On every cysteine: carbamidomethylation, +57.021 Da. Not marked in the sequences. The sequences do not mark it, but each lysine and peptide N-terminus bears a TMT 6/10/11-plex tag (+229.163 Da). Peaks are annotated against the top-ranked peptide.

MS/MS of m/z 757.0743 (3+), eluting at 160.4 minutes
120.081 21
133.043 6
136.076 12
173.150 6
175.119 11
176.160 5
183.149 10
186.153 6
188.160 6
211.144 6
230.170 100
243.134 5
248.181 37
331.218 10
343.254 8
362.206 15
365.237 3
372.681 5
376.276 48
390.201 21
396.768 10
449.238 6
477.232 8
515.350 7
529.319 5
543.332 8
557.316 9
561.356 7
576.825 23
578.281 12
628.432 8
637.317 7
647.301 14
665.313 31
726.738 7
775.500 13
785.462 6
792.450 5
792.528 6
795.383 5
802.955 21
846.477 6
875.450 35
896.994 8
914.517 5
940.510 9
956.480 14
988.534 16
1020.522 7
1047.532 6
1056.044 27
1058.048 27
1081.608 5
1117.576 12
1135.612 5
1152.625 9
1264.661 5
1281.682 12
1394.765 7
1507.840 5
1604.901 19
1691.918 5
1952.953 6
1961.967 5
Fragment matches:
y1+ +K 376.28
y4+ +FLR 792.53
y4++ 396.77
y6+ +CE 1081.61
y7++ +A 576.83
y8+ +E 1281.68
y9+ +L 1394.77
y10+ +L 1507.84
y11+ +P 1604.90
y11++ 802.96
y12++ +S 846.48
y13++ +T 896.99
y14++ +S 940.51
b1+ +C 390.20
b2+ +S 477.23
b3+ +T 578.28
b4+ +S 665.31
b6+ +PL 875.45
b7+ +L 988.53
b8+ +E 1117.58
y2-NH3+ 515.35
y3-NH3+ 628.43
y4-NH3+ 775.50
y7-NH3+ 1135.61
y8-NH3+ 1264.66
b4-H2O+ 647.30
a1+ 362.21
a2+ 449.24
a4+ 637.32
int. PL-CO 183.15
int. PL 211.14
int. LE 243.13
Imm-F 120.08
Imm-C(cam) 133.04
tag ion 230.17
Suggested sequence: CSTSPLLEACEFLRK
Certainty: 0.99
Close rivals: -
Elemental formula: C93[13C]8H167N23[15N]2O29S2
Theoretical neutral mass: 2268.2012 Da
Share of listed intensity explained: 67%
Backbone bonds with an ion: 11 of 14
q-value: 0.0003
Order taken from the database: C10-E11, F12-R14

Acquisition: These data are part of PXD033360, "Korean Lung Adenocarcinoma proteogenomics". The sample was sourced from Homo sapiens. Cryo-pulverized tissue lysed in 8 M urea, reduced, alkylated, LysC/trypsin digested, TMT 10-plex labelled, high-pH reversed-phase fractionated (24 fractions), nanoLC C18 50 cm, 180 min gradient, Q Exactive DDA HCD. Recorded for this sample: material: lung tissue; clinical group: never-smoker lung adenocarcinoma without EGFR or ALK alteration; extract: tryptic peptides, high-pH reversed-phase fraction, global proteome; fraction: 12. Protease used: trypsin. The peptide ions were fragmented by HCD; the mass spectrometer was Q Exactive.